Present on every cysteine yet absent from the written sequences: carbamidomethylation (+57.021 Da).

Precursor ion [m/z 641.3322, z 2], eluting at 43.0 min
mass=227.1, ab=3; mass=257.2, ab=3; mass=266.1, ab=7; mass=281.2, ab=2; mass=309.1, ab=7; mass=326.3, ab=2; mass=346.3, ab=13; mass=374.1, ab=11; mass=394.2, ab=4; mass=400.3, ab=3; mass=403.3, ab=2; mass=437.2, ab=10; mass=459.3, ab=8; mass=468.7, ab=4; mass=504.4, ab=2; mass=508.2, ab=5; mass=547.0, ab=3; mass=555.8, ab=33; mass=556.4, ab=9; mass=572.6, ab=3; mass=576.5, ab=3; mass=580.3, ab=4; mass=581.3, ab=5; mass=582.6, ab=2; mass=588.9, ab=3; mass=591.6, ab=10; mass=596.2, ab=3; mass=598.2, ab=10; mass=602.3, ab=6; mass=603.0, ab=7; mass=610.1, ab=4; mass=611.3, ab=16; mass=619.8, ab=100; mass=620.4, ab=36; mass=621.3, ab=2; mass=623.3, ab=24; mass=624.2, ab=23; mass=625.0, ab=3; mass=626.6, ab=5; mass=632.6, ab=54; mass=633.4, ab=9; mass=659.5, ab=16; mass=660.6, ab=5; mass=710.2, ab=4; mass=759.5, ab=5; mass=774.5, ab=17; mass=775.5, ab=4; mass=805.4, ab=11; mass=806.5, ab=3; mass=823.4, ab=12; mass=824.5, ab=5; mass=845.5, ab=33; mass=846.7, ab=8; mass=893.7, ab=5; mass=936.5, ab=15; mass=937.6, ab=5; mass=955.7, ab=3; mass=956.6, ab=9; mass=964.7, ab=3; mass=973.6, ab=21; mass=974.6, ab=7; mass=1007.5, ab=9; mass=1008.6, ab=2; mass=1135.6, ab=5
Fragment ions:
- y2-H2O, 257.2
- a3, 281.2
- b3, 309.1
- y3, 346.3
- b4, 437.2
- y4, 459.3
- b5, 508.2
- y10²⁺, 555.8
- y11²⁺, 591.6
- b6, 623.3
- precursor-H2O²⁺, 632.6
- y6, 659.5
- y6 13C, 660.6
- b7, 710.2
- y7, 774.5
- y7 13C, 775.5
- b8-H2O, 805.4
- b8, 823.4
- b8 13C, 824.5
- y8, 845.5
- y8 13C, 846.7
- b9, 936.5
- b9 13C, 937.6
- y9-NH3, 956.6
- y9, 973.6
- y9 13C, 974.6
- b10, 1007.5
- b10 13C, 1008.6
- b11, 1135.6
Suggested sequence: (+43.01)-GAHQADSLIAQK
Reliability: 85%
Precursor error: +2.0 ppm | Protein's organism: Bacillus subtilis | Precursor neutral mass: 1280.650 Da | Order not shown by the fragments: none

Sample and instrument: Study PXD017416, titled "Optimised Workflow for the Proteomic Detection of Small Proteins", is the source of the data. Material from Bacillus subtilis subsp. subtilis str. 168 was analysed. Recorded for this sample: strain: 168 trp+; material: cells; extract: Lys-C digest; method: LTQ Orbitrap Elite, CID. Acquired with CID fragmentation. The fragment scans are low resolution (about ±0.5 m/z).